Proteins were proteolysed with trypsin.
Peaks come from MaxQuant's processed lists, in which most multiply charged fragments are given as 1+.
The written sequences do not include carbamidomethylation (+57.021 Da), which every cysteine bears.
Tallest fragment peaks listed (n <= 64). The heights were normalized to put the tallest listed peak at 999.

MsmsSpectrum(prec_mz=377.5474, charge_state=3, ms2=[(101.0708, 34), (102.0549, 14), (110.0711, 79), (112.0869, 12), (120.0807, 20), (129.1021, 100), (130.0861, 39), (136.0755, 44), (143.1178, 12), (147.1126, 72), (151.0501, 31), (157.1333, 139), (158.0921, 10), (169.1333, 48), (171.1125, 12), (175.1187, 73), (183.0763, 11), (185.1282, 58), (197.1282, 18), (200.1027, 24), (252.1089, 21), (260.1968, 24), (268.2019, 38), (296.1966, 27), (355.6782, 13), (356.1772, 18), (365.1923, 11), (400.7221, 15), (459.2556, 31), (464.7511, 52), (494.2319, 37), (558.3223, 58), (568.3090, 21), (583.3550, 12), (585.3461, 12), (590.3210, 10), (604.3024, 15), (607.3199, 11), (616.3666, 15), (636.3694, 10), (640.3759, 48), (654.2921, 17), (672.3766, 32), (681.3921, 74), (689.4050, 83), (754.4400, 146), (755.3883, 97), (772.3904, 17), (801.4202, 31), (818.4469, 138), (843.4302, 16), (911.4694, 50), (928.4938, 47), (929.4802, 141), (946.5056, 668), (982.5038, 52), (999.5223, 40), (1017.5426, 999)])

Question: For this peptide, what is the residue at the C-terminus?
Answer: Arginine (R)

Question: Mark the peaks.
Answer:
175.1187,y1
689.4050,y6
818.4469,y7
946.5056,y8
1017.5426,y9
185.1282,b2
772.3904,b7
158.0921,y1-NH3
585.3461,y5-NH3
672.3766,y6-NH3
801.4202,y7-NH3
400.7221,y7-H2O++
928.4938,y8-H2O
929.4802,y8-NH3
464.7511,y8-H2O++
157.1333,a2
200.1027,internal AQ
101.0708,immonium Q
102.0549,immonium E
112.0869,immonium R-NH3

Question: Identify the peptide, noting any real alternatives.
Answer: LAQESSRLAR
Confidence: high